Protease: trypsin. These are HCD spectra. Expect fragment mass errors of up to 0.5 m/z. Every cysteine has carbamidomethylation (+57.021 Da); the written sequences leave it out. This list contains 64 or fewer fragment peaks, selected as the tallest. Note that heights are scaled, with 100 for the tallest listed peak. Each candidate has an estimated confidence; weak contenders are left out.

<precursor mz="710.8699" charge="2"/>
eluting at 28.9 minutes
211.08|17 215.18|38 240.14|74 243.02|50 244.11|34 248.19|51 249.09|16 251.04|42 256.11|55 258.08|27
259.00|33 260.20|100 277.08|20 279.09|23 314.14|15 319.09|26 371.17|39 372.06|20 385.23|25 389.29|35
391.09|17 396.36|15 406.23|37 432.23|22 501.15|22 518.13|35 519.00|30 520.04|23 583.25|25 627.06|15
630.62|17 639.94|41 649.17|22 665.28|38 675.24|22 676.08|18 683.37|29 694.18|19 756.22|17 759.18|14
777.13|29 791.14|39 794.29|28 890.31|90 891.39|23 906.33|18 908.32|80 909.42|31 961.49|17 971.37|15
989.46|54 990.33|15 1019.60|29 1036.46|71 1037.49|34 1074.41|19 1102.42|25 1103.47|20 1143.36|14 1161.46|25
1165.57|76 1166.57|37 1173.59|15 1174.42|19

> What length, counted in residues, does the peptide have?
Number of residues: 12.

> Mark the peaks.
| m/z | ion |
|---|---|
| 260.20 | y2+ |
| 389.29 | y3+ |
| 518.13 | y4+ |
| 665.28 | y5+ |
| 794.29 | y6+ |
| 908.32 | y7+ |
| 1036.46 | y8+ |
| 1165.57 | y9+ |
| 583.25 | y9++ |
| 639.94 | y10++ |
| 675.24 | y11++ |
| 256.11 | b3+ |
| 385.23 | b4+ |
| 756.22 | b7+ |
| 1161.46 | b10+ |
| 501.15 | y4-NH3+ |
| 1143.36 | b10-H2O+ |
| 909.42 | y7+ M+1 |
| 1037.49 | y8+ M+1 |
| 1166.57 | y9+ M+1 |

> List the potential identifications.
{"AAIEKNEFEEIK": "99%"}

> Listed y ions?
y2, y3, y4, y5, y6, y7, y8, y9, y10 and y11.

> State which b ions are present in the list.
b3, b4, b7 and b10.

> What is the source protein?
Chaperone protein DnaK (dnaK, P17820), residues 544 to 555.